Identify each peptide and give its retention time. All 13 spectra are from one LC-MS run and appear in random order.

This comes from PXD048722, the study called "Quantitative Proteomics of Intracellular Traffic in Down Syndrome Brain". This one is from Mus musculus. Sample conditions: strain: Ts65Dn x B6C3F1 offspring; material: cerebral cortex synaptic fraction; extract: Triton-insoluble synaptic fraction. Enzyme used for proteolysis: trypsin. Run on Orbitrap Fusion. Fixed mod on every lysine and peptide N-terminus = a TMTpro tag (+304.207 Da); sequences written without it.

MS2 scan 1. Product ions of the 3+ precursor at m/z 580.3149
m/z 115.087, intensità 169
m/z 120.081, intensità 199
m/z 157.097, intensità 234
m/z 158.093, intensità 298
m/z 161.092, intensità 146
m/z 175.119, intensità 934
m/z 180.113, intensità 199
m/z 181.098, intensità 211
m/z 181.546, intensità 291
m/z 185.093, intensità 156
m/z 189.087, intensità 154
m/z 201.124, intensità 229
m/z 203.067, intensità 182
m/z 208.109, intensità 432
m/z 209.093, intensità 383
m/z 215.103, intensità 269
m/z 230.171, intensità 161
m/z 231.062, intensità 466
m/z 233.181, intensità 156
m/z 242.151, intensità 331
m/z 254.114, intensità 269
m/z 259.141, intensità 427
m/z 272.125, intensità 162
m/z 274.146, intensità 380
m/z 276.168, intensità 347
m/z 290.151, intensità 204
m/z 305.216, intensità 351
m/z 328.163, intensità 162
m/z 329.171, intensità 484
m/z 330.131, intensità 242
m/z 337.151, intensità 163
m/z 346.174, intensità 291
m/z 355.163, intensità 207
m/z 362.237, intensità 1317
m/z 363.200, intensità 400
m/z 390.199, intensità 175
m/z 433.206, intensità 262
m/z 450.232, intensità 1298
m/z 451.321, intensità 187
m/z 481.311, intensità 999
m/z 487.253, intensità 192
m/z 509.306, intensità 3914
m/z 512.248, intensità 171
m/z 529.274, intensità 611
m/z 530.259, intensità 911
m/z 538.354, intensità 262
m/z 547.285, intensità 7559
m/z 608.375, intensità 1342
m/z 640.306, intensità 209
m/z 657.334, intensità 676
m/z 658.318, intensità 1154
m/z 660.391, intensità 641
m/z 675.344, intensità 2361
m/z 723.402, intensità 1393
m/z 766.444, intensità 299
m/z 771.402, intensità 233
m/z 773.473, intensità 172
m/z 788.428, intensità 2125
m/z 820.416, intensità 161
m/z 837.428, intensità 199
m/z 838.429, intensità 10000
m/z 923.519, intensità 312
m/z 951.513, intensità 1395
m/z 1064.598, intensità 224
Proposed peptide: GFVDDIIQPSSTR
Confidence: almost certain, 99%
Fragment ions: 838.429 [b5], 547.285 [y5], 509.306 [b2], 675.344 [y6], 788.428 [y7], 951.513 [b6], 723.402 [b4], 608.375 [b3], 362.237 [b1], 450.232 [y4], 658.318 [y6-NH3], 481.311 [a2], 175.119 [y1], 530.259 [y5-NH3], 657.334 [y6-H2O], 529.274 [y5-H2O], 329.171 [y6-H2O++], 231.062 [int(DD)], 259.141 [y2-NH3], 363.200 [y3], 274.146 [y5++], 305.216 [cleaved tag], 276.168 [y2], 242.151 [int(IQ)], 923.519 [a6], 158.093 [y1-NH3], 346.174 [y3-NH3], 215.103 [int(VD)], 254.114 [int(PSS-H2O)], 433.206 [y4-NH3], 330.131 [int(VDD)], 157.097 [int(PS-CO)], 771.402 [y7-NH3], 1064.598 [b7], 120.081 [imm. F], 203.067 [int(DD-CO)], 272.125 [int(PSS)], 820.416 [b5-H2O], 185.093 [int(PS)], 189.087 [int(ST)], 161.092 [int(ST-CO)]
RT: 141.6 min

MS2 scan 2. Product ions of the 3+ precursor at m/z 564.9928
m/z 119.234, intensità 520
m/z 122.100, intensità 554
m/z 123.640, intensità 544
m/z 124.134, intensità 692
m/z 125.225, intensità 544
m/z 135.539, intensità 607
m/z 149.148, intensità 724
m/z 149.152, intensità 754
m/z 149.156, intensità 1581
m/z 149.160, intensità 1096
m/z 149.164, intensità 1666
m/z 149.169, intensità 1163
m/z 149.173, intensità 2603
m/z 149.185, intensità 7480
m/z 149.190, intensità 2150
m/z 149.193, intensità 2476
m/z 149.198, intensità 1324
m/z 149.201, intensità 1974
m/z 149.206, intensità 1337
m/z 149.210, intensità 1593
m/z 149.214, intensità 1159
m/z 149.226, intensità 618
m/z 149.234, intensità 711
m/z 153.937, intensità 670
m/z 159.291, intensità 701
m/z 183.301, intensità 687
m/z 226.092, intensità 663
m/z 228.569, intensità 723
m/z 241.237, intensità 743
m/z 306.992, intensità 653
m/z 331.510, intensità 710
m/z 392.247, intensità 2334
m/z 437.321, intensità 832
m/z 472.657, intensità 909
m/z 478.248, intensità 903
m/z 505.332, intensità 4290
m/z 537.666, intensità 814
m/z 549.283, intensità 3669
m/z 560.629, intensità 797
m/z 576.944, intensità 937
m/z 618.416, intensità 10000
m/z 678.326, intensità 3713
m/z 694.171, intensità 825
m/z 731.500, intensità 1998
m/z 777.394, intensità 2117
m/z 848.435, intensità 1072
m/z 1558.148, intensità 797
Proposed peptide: SLLINAVEASCIR
Confidence: almost certain, 99%
Fragment ions: 618.416 [b3], 505.332 [b2], 678.326 [y6], 549.283 [y5], 392.247 [b1], 777.394 [y7], 731.500 [b4], 848.435 [y8], 478.248 [y4]
RT: 167.9 min

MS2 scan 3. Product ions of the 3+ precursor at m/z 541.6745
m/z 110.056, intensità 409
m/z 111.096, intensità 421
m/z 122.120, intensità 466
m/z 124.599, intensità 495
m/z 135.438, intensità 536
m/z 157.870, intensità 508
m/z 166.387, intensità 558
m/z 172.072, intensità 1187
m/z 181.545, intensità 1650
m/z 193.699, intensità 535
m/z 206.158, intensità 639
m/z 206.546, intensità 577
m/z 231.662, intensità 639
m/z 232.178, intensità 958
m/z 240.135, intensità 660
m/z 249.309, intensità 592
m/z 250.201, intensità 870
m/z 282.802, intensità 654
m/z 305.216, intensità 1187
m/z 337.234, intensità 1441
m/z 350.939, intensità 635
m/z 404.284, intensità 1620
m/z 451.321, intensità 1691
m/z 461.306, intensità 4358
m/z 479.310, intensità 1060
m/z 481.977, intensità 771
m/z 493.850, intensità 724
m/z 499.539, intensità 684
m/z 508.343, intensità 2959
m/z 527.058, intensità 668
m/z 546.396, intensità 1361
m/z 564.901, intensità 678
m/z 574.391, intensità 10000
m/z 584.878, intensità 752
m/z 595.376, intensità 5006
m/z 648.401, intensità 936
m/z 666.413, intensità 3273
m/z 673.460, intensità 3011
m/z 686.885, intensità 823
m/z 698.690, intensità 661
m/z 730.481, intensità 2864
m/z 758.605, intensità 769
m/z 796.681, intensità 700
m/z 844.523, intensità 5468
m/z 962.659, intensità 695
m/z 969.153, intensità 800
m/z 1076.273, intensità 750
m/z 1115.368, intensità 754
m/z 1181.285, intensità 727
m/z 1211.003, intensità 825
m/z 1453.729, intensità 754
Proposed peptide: VGIVGNLASGK
Confidence: almost certain, 99%
Fragment ions: 574.391 [b3], 844.523 [b6], 595.376 [y3], 461.306 [b2], 666.413 [y4], 673.460 [b4], 508.343 [y2], 730.481 [b5], 451.321 [y1], 404.284 [b1], 546.396 [a3], 172.072 [int(GN)], 305.216 [cleaved tag], 648.401 [y4-H2O]
RT: 139.2 min

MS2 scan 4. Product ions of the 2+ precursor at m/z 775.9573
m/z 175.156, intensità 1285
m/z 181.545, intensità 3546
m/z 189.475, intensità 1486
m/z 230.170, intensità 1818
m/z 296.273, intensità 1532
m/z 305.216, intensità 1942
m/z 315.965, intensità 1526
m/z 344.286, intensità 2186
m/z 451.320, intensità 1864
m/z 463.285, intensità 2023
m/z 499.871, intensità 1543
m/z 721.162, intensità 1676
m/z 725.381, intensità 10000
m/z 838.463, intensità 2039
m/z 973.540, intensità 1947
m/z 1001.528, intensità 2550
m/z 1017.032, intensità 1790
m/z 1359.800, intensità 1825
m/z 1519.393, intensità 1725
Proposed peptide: GTFDIYVK
Confidence: almost certain, 99%
Fragment ions: 725.381 [b4], 1001.528 [b6], 838.463 [b5], 463.285 [b2], 305.216 [cleaved tag], 451.320 [y1]
RT: 145.4 min

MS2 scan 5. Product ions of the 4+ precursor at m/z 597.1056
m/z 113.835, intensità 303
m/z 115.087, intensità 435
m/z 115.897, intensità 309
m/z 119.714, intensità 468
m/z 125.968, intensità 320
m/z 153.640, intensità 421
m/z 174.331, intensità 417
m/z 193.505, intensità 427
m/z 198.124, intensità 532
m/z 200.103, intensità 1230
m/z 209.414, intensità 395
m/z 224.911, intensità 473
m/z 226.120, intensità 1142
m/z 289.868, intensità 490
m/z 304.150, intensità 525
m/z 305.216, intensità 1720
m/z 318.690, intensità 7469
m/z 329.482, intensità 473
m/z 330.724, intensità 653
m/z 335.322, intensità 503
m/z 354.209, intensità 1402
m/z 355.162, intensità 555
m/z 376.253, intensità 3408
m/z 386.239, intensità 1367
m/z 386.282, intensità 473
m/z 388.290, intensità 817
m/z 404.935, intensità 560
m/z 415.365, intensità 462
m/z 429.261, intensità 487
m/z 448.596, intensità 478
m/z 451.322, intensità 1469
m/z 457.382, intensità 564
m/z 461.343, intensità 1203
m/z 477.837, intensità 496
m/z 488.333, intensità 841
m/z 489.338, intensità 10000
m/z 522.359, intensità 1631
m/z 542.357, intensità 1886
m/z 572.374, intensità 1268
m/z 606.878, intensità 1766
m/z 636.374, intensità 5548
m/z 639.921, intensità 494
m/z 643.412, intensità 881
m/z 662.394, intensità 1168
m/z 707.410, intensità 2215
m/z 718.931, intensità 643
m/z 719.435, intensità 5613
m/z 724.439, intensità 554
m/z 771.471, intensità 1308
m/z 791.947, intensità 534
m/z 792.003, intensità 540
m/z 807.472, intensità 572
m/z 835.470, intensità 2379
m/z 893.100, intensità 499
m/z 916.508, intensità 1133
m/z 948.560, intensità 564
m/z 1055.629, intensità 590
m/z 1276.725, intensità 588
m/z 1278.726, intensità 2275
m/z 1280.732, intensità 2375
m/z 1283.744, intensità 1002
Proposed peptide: AIM(ox)AQLPQEEKAK
Confidence: almost certain, 99%
Fragment ions: 489.338 [b2], 719.435 [y7++], 636.374 [b3], 376.253 [b1], 835.470 [b5], 707.410 [b4], 542.357 [y4++], 606.878 [y5++], 305.216 [cleaved tag], 522.359 [y2], 451.322 [y1], 771.471 [b5-CH4SO], 572.374 [b3-CH4SO], 200.103 [int(AQ)], 461.343 [a2], 662.394 [y6-NH3++], 226.120 [int(PQ)], 916.508 [int(PQEEK)], 643.412 [b4-CH4SO], 807.472 [a5], 948.560 [b6], 355.162 [int(PQE)], 198.124 [int(PQ-CO)], 477.837 [y3++]
RT: 103.2 min

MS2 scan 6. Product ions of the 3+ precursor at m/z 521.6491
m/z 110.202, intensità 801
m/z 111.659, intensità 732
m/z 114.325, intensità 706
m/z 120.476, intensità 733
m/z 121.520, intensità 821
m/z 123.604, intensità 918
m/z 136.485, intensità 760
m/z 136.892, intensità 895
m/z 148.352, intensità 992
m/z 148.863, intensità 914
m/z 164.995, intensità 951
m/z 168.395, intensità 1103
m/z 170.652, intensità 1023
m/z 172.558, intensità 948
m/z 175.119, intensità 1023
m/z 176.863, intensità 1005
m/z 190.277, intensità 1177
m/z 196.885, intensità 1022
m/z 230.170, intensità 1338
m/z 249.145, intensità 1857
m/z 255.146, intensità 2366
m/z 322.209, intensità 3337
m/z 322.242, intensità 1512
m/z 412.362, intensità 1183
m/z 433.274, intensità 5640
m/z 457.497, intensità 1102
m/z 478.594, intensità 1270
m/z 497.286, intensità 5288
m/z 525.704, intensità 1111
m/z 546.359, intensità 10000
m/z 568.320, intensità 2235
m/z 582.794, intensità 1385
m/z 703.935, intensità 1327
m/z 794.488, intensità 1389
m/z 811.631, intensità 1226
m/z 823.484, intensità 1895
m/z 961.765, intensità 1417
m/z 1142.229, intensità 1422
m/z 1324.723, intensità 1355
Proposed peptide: QLPPAALAPGAPR
Confidence: almost certain, 99%
Fragment ions: 546.359 [b2], 433.274 [b1], 497.286 [y5], 255.146 [y2-NH3], 568.320 [y6], 823.484 [y9], 249.145 [y5++], 175.119 [y1]
RT: 114.3 min

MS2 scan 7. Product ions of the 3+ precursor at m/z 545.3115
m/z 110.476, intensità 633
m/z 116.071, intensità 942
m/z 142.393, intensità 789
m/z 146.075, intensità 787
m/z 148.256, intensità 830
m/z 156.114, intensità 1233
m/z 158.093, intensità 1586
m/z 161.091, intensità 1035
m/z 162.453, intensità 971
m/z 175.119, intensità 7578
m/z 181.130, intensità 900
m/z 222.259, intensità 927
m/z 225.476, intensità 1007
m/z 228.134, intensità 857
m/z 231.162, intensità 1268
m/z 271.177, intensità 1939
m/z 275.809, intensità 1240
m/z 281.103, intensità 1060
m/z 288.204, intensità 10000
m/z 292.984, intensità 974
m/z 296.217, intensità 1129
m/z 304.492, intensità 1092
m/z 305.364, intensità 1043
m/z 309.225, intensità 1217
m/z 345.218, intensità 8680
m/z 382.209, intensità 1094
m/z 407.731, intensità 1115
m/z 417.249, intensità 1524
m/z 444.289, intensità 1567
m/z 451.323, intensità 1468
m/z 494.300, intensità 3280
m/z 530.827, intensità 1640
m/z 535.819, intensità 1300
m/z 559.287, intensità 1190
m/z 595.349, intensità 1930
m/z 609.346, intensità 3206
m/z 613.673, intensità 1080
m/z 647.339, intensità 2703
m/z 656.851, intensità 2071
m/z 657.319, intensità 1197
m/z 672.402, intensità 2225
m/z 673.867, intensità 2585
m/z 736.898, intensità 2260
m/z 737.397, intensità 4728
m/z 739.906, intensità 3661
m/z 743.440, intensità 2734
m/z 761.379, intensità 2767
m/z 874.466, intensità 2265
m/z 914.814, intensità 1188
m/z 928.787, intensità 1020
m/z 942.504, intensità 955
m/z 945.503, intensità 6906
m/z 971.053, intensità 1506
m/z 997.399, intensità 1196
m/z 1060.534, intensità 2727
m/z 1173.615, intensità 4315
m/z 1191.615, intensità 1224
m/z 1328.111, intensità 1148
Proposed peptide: RIDALNTEELR
Confidence: almost certain, 99%
Fragment ions: 288.204 [y2], 345.218 [b3++], 175.119 [y1], 945.503 [y8], 1173.615 [y10], 494.300 [b6++], 609.346 [b8++], 761.379 [y6], 743.440 [b4-NH3], 1060.534 [y9], 647.339 [y5], 673.867 [b9++], 874.466 [y7], 672.402 [b3-NH3], 271.177 [y2-NH3], 158.093 [y1-NH3], 417.249 [y3], 535.819 [b7-H2O++], 231.162 [b1++], 228.134 [int(LN)]
RT: 90.6 min

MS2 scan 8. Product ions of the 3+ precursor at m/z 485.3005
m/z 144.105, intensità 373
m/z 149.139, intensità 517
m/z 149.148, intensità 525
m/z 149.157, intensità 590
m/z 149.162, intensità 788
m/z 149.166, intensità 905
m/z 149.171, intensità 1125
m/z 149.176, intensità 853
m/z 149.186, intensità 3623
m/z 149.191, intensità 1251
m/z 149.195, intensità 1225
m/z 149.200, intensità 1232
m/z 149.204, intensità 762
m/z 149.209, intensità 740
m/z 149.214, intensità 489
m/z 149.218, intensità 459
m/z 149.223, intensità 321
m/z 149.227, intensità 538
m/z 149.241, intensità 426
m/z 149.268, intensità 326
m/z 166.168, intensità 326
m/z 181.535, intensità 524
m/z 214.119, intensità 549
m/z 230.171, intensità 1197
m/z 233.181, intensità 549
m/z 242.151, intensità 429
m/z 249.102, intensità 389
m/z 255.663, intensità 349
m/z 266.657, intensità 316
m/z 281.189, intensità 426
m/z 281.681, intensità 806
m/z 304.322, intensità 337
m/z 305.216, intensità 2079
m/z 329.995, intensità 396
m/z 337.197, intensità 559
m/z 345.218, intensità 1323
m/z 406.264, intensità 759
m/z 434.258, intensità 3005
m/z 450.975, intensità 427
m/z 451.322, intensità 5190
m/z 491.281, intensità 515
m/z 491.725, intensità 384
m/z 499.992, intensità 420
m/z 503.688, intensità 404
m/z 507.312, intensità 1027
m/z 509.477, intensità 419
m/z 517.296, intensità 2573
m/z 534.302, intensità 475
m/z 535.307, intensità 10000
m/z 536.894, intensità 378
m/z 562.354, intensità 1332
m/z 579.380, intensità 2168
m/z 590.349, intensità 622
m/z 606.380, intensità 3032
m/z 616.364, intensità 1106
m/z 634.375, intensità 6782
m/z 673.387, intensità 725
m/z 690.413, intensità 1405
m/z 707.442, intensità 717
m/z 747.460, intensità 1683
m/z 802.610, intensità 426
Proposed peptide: ETVLQQK
Confidence: almost certain, 98%
Fragment ions: 535.307 [b2], 634.375 [b3], 451.322 [y1], 606.380 [a3], 434.258 [b1], 517.296 [b2-H2O], 579.380 [y2], 305.216 [cleaved tag], 747.460 [b4], 690.413 [y3-NH3], 562.354 [y2-NH3], 616.364 [b3-H2O], 507.312 [a2], 281.681 [y2-NH3++], 406.264 [a1], 707.442 [y3], 242.151 [int(LQ)]
RT: 84.2 min

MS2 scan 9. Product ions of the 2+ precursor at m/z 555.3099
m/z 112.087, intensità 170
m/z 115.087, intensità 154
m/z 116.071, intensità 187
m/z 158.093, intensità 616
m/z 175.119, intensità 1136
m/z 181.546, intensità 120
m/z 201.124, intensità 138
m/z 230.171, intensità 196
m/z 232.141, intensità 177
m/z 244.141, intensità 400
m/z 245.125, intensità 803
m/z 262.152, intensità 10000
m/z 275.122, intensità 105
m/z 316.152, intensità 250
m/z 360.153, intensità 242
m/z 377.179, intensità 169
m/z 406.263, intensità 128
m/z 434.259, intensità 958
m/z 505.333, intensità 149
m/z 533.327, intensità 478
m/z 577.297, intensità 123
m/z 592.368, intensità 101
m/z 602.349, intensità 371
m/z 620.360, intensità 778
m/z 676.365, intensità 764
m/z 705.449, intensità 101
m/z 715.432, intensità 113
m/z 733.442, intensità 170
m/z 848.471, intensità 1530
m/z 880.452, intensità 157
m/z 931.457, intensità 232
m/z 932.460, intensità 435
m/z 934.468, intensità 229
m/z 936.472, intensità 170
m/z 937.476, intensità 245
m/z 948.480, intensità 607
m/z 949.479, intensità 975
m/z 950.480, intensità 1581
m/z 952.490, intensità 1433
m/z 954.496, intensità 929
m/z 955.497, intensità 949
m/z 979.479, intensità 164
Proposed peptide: EVSLDSR
Confidence: almost certain, 99%
Fragment ions: 262.152 [y2], 848.471 [b5], 175.119 [y1], 434.259 [b1], 245.125 [y2-NH3], 620.360 [b3], 676.365 [y6], 158.093 [y1-NH3], 533.327 [b2], 244.141 [y2-H2O], 602.349 [b3-H2O], 316.152 [int(SLD)], 360.153 [y3-NH3], 733.442 [b4], 112.087 [imm. R-NH3], 377.179 [y3], 505.333 [a2], 201.124 [int(SL)], 406.263 [a1], 577.297 [y5], 715.432 [b4-H2O], 592.368 [a3], 705.449 [a4]
RT: 58.1 min

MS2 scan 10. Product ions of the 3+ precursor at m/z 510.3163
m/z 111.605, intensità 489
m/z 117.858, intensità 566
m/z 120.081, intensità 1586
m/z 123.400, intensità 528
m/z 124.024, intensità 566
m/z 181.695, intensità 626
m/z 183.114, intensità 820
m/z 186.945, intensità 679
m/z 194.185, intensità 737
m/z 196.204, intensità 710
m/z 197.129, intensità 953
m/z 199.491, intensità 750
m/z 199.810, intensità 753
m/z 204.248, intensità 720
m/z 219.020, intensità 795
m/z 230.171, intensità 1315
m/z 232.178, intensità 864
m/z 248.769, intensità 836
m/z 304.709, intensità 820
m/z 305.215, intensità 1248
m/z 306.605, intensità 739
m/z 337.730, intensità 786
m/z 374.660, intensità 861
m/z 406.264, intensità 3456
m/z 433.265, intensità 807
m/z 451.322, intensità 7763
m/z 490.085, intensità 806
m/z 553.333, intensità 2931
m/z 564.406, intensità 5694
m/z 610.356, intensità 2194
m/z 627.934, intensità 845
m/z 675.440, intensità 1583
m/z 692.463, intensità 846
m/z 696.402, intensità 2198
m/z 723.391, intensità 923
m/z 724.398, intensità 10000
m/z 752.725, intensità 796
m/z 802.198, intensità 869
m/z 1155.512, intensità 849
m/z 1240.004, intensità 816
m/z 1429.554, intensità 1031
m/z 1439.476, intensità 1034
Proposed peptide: TFGNLQLK
Confidence: almost certain, 99%
Fragment ions: 724.398 [b4], 451.322 [y1], 564.406 [y2], 406.264 [b1], 553.333 [b2], 696.402 [a4], 610.356 [b3], 120.081 [imm. F], 675.440 [y3-NH3], 305.215 [cleaved tag], 692.463 [y3]
RT: 140.6 min

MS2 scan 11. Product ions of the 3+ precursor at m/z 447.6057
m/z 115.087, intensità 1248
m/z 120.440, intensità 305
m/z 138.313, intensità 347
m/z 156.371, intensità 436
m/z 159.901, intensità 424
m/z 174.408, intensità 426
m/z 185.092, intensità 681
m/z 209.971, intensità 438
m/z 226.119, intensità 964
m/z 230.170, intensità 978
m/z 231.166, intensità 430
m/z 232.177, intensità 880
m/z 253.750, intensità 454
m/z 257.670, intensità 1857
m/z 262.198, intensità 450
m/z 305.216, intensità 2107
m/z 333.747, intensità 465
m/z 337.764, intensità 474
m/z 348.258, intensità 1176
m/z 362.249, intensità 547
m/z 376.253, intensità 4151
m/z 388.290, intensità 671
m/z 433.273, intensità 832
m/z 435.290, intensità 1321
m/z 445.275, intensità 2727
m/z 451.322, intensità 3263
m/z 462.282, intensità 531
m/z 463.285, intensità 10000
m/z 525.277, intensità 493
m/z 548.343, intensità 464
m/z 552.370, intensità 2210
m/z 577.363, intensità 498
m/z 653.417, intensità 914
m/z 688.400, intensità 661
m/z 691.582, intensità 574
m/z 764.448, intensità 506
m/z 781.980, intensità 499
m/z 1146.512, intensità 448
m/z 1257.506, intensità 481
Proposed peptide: ASPQTTK
Confidence: almost certain, 98%
Fragment ions: 463.285 [b2], 376.253 [b1], 451.322 [y1], 445.275 [b2-H2O], 552.370 [y2], 305.216 [cleaved tag], 435.290 [a2], 348.258 [a1], 226.119 [int(PQ)], 653.417 [y3], 185.092 [int(SP)], 688.400 [b4], 764.448 [y4-NH3]
RT: 39.8 min

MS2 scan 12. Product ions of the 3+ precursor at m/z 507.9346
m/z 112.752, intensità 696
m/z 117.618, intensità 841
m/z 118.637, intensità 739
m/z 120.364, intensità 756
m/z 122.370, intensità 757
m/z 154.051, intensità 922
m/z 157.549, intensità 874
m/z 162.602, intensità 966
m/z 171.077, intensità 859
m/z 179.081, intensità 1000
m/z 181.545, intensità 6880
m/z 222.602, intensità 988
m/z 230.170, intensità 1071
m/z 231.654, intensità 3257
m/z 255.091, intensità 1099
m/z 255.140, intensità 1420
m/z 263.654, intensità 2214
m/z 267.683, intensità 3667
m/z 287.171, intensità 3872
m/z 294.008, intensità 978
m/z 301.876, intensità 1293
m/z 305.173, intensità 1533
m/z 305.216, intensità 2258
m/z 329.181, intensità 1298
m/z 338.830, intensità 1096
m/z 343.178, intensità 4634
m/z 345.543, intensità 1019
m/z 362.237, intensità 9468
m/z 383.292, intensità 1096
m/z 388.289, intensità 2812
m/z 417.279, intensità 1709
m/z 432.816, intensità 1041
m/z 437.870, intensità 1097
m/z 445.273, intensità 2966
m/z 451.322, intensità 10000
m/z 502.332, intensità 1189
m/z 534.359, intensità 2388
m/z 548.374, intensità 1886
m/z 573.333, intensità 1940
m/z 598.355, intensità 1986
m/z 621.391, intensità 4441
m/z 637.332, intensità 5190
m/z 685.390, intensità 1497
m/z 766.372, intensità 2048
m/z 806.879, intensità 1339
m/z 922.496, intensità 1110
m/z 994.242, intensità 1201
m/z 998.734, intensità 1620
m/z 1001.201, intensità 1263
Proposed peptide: GM(ox)QEASM(ox)K
Confidence: almost certain, 99%
Fragment ions: 451.322 [y1], 362.237 [b1], 637.332 [b3], 621.391 [y3-CH4SO], 445.273 [b2-CH4SO], 534.359 [y2-CH4SO], 305.216 [cleaved tag], 766.372 [b4], 598.355 [y2], 573.333 [b3-CH4SO], 685.390 [y3]
RT: 30.1 min

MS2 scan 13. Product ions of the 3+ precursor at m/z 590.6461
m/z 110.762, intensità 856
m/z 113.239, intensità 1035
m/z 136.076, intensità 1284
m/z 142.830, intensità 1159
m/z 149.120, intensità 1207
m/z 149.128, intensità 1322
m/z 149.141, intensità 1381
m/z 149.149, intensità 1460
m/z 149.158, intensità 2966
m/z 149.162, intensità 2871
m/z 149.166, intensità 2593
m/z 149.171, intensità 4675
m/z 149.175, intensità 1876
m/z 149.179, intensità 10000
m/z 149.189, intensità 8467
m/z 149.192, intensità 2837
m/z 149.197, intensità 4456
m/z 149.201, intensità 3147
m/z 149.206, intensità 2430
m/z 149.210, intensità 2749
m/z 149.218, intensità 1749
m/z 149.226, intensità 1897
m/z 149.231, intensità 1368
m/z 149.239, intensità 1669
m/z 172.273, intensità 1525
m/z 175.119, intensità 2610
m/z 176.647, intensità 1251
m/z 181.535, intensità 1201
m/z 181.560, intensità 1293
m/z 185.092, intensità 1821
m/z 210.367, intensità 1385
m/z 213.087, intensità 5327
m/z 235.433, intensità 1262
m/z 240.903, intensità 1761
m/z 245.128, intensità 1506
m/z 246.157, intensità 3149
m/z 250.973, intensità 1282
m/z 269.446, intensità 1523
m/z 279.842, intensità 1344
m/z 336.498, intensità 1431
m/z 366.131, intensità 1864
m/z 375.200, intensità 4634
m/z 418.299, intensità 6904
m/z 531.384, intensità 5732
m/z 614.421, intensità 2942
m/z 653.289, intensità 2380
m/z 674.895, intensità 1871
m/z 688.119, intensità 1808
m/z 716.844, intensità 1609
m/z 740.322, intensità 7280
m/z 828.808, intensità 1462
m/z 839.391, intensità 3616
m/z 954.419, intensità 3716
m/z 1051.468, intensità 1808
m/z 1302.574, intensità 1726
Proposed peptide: LLTSPDVSYDEAR
Confidence: almost certain, 99%
Fragment ions: 740.322 [y6], 418.299 [b1], 531.384 [b2], 375.200 [y3], 954.419 [y8], 839.391 [y7], 246.157 [y2], 614.421 [b3-H2O], 175.119 [y1], 653.289 [y5], 366.131 [int(SYD)], 1051.468 [y9], 136.076 [imm. Y]
RT: 123.6 min